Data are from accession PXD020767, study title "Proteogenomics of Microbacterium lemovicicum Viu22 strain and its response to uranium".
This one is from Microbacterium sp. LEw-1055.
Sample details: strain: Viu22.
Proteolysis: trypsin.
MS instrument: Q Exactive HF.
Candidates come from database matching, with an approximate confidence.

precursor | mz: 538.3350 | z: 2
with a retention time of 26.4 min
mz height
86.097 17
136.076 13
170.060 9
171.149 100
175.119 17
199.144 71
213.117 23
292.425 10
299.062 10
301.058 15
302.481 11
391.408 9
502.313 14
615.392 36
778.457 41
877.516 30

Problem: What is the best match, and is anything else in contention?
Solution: VVVYIAQKR
ID confidence: 99%

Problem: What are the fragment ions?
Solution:
m/z 171.149: a(2)
m/z 199.144: b(2)
m/z 778.457: y(6)
m/z 615.392: y(5)
m/z 877.516: y(7)
m/z 86.097: imm(L/I)
m/z 175.119: y(1)
m/z 502.313: y(4)
m/z 136.076: imm(Y)

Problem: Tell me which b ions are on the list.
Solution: b2.